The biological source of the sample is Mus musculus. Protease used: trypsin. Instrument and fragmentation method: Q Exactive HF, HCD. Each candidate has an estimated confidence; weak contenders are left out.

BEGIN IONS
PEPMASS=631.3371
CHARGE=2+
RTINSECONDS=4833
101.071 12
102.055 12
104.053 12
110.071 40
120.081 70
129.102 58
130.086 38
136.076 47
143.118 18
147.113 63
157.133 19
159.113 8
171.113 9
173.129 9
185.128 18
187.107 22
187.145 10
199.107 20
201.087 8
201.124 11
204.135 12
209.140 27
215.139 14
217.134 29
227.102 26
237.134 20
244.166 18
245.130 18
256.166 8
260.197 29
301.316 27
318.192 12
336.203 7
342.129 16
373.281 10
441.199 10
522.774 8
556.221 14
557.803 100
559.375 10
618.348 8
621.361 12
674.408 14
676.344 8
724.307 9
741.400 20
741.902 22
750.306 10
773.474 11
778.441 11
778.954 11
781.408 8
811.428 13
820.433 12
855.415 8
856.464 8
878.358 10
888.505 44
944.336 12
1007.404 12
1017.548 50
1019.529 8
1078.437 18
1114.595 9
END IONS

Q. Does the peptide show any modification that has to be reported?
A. Nope.

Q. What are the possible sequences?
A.
1) FPEDVDSVIIK	0.99

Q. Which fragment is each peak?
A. 557.803 = y10²⁺ | 120.081 = F immonium | 147.113 = y1 | 129.102 = y1-H2O | 1017.548 = y9 | 888.505 = y8 | 130.086 = y1-NH3 | 260.197 = y2 | 217.134 = a2 | 245.130 = b2 | 342.129 = int(PED) | 674.408 = y6 | 556.221 = int(PEDVD) | 102.055 = E immonium | 773.474 = y7 | 373.281 = y3 | 559.375 = y5 | 441.199 = int(PEDV) | 1114.595 = y10